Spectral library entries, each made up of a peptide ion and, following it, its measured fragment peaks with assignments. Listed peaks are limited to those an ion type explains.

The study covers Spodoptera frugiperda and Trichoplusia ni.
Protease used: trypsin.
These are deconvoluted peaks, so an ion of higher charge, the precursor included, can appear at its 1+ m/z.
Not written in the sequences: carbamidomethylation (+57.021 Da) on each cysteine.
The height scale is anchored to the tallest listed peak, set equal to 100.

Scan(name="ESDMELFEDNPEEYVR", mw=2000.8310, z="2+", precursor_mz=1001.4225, Mz=[1410.65,1150.49,1297.58,906.43,792.39,1021.46,261.09,332.11,314.10,566.29,437.25,274.19,199.07], rel_int=[100,96,94,66,48,32,32,31,15,14,13,9,8], label=["y11","y9","y10","y7","y6","y8","internal ME","b3","b3-H2O","y4","y3","y2","b2-H2O"])
Confidence: 99%

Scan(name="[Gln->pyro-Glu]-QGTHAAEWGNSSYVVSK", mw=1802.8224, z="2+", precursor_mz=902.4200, Mz=[678.29,407.17,333.21,234.14,478.21,379.17,549.24,1191.48,136.08,940.48,1397.66,864.37,1372.54,147.11,1126.57,1354.57,1355.53,216.14,129.10], rel_int=[100,94,75,74,72,70,67,66,56,26,24,24,23,22,21,21,18,14,12], label=["b7","b4","y3","y2","b5","a4","b6","b12-H2O","imm. Y","y9","y13","b8","b13","y1","y10","b13-H2O","b13-NH3","y2-H2O","y1-H2O"])
Confidence: 99%

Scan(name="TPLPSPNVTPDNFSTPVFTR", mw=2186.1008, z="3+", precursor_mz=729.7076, Mz=[807.44,619.36,1280.64,707.37,907.48,1068.54,806.44,120.08,720.40,1233.61,327.13,1263.61,954.50,175.12,199.11,889.47,310.18,423.24,522.30,213.09,596.30,311.17,312.19,789.42,412.22], rel_int=[100,72,47,29,28,22,22,21,14,13,8,8,8,7,7,7,7,6,6,5,5,4,4,4,4], label=["y7","y5","y11","b7","b9","y9","b8","imm. F","y6","b12","internal PDN","y11-NH3","y8","y1","b2","b9-H2O","y5++","y3","y4","internal PD","internal PSPNVT","internal PNV","b3","b8-NH3","internal PNVT"])
Confidence: 99%

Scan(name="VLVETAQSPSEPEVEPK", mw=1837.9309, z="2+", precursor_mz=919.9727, Mz=[1011.50,698.37,1098.53,213.16,1209.57,1297.63,1398.68,185.17,244.17,455.21,1226.59,355.20,1527.72,312.23,229.12,330.17,312.16,472.28,326.17,342.20,914.45,540.23,595.35,639.30,227.10,441.27,1626.78,373.21,314.13,613.36], rel_int=[100,73,71,53,35,33,31,26,26,25,23,19,17,14,12,11,11,10,10,8,8,8,7,7,7,7,7,6,6,6], label=["y9","y6","y10","b2","y11-NH3","y12","y13","a2","y2","internal EPEV","y11","y3-H2O","y14","b3","internal VE","internal VET","internal VET-H2O","y4","internal PEV","internal LVE","y8","internal PSEPE","b6-H2O","internal PSEPEV","internal EP","b4","y15","y3","internal PSE","b6"])
Confidence: 99%